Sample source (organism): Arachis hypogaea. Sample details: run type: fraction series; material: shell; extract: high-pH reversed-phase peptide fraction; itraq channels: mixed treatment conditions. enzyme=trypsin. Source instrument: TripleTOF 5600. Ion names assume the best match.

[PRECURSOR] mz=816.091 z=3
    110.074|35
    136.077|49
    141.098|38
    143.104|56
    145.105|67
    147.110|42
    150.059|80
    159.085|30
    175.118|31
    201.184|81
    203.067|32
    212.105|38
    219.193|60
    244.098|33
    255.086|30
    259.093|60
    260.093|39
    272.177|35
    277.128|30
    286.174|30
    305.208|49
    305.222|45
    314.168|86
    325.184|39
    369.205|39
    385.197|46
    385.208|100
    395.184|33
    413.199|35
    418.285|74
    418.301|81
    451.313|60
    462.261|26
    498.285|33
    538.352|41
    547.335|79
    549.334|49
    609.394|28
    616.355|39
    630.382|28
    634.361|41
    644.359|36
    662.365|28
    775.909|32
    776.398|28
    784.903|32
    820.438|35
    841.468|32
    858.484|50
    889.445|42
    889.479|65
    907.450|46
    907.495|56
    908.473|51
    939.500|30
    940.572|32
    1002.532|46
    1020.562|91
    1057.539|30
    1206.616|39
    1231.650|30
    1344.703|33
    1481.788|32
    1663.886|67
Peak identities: 1020.562 b7, 418.301 b1, 150.059 y1, 547.335 b2, 1663.886 b13-18, 889.479 b14-17^2, 907.450 b6, 1002.532 b7-18, 889.445 b6-18, 634.361 b3, 616.355 b3-18, 820.438 b5, 784.903 b12^2, 1481.788 b11, 841.468 b13^2, 775.909 b12-18^2, 1231.650 b9, 939.500 b15-18^2, 776.398 b12-17^2, 662.365 int. PNLHSI
Interpretation: [+304.2054]-IESADSIPNLHSIITASDGAM (prob. 99%)
Mods: an iTRAQ 8-plex tag on the N-terminus | Intensity explained: 33% | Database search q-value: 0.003 | Specificity: one end was not made by the enzyme | Residues the ladder does not order: A4-D5, P8-N9, L10-H11, I14-A20